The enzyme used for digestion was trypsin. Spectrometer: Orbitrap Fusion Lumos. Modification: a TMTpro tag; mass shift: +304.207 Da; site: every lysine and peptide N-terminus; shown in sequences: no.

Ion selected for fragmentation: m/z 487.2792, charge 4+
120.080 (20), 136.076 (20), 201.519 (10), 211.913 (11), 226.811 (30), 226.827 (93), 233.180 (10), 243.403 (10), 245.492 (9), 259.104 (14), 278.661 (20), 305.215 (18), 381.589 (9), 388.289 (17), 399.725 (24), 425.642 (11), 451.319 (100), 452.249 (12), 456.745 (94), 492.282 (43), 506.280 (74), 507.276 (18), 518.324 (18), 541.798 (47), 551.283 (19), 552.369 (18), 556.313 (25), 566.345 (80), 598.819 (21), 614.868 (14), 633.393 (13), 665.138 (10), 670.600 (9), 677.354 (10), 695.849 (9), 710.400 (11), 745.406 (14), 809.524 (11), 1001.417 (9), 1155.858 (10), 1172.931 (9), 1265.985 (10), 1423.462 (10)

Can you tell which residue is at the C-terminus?
K, lysine.

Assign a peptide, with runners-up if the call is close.
1. NHLENVANALDK 0.99

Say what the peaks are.
b2++ at 278.66, intact tag at 305.22, b4++ at 399.73, y1+ at 451.32, b5++ at 456.75, b6++ at 506.28, b7++ at 541.80, b2+ at 556.31, y2+ at 566.35, b8++ at 598.82

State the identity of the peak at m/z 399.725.
m/z: 399.725 | Ion: b4++ | Description: the first 4 residues (NHLE), charge 2+

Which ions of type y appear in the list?
y1 and y2.

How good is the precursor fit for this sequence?
The deviation from the calculated m/z of 487.2792 is -0.1 ppm.

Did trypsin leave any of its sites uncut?
None present.